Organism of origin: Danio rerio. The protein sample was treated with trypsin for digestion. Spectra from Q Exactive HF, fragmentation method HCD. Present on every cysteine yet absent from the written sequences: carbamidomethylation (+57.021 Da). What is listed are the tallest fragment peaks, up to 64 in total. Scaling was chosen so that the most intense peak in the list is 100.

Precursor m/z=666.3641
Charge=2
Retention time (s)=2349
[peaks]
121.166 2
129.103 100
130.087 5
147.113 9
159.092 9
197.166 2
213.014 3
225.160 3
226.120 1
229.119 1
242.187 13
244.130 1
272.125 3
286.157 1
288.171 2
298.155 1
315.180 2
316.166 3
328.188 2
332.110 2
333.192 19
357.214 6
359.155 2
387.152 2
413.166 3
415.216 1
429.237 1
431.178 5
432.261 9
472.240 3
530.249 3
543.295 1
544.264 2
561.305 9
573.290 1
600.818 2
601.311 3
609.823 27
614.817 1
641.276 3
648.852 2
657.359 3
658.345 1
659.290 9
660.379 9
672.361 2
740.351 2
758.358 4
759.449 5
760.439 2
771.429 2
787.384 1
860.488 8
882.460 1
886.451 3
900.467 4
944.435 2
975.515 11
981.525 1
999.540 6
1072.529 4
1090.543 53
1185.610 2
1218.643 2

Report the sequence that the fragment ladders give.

With a charge of 2+, the precursor at m/z 666.3641 amounts to 1330.714 Da as a neutral molecule.

Series: y; read from: C-terminus; start: water plus a proton (19.018):
y1 147.113: +128.095 = K
y2 333.192: +186.079 = W
y3 432.261: +99.069 = V
y4 561.305: +129.044 = E
y5 660.379: +99.074 = V
y6 759.449: +99.070 = V
y7 860.488: +101.039 = T
y8 975.515: +115.027 = D
y9 1090.543: +115.028 = D
y10 1218.643: +128.100 = K
The gap from the last y ion to the whole peptide (MH+) is 113.08, which corresponds to L/I

b ladder from the N-terminus, baseline proton = 1.007:
b2 242.187: +241.180 = perhaps K + L/I (order unknown)
b3 357.214: +115.027 = D
b4 472.240: +115.026 = D
b5 573.290: +101.050 = T
b6 672.361: +99.071 = V
b7 771.429: +99.068 = V
b8 900.467: +129.038 = E
b9 999.540: +99.073 = V
b10 1185.610: +186.070 = W
Going from the last b ion to the whole peptide (MH+ minus water): 128.10 = K

Peptide matched to the spectrum: LKDDTVVEVWK, computed mass 1330.713 Da. The masses do not tell L from I, so that choice is not read from the ladders.

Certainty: 0.99
What each peak is:
m/z 129.103: y1-H2O+
m/z 1090.543: y9+
m/z 609.823: y10++
m/z 333.192: y2+
m/z 242.187: b2+
m/z 975.515: y8+
m/z 147.113: y1+
m/z 159.092: imm. W
m/z 660.379: y5+
m/z 432.261: y3+
m/z 561.305: y4+
m/z 860.488: y7+
m/z 357.214: b3+
m/z 999.540: b9+
m/z 431.178: internal-DDTV
m/z 759.449: y6+
m/z 130.087: y1-NH3+
m/z 900.467: b8+
m/z 1072.529: y9-H2O+
m/z 601.311: y10-NH3++
m/z 225.160: b2-NH3+
m/z 472.240: b4+
m/z 657.359: precursor-H2O++
m/z 316.166: y2-NH3+
m/z 328.188: internal-VVE
m/z 1218.643: y10+
m/z 672.361: b6+
m/z 771.429: b7+
m/z 1185.610: b10+
m/z 600.818: y10-H2O++
m/z 359.155: internal-KDD
m/z 332.110: internal-DDT
m/z 315.180: y2-H2O+
m/z 286.157: internal-VW
m/z 244.130: internal-KD
m/z 543.295: y4-H2O+
m/z 429.237: internal-TVVE
m/z 229.119: internal-VE
m/z 573.290: b5+
m/z 882.460: b8-H2O+
m/z 415.216: internal-DTVV
m/z 981.525: b9-H2O+